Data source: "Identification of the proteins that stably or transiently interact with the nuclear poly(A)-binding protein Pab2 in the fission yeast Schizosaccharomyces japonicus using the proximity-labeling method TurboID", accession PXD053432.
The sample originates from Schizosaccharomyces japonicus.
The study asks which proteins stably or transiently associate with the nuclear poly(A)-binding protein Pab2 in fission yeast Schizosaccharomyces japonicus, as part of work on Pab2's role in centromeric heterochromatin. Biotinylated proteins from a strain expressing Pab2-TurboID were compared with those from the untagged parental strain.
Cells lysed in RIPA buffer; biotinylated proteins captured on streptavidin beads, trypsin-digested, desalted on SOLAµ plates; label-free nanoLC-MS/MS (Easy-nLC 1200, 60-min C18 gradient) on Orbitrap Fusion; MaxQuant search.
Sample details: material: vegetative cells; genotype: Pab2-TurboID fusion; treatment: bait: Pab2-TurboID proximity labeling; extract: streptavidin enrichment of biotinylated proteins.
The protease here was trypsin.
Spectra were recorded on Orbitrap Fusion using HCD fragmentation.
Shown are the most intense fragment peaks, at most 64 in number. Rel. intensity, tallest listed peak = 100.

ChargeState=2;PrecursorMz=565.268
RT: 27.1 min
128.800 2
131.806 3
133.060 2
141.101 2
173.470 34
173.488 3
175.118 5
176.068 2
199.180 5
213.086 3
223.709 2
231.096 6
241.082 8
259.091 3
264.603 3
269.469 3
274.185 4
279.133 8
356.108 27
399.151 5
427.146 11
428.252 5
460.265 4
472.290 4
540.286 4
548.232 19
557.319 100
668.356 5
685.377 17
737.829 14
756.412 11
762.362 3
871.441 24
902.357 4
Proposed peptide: EEDAQPWVR, probability 0.99
Mods: none
Elemental formula: C49H72N14O17
Bond coverage: 7 of 8
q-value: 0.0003
Fragment annotation: {"y(1)": 175.12, "y(2)": 274.19, "y(3)": 460.27, "y(4)": 557.32, "y(5)": 685.38, "y(6)": 756.41, "y(7)": 871.44, "b(2)": 259.09, "y(4)-NH3": 540.29, "y(5)-NH3": 668.36, "b(2)-H2O": 241.08, "b(3)-H2O": 356.11, "b(4)-H2O": 427.15, "a(2)": 231.10}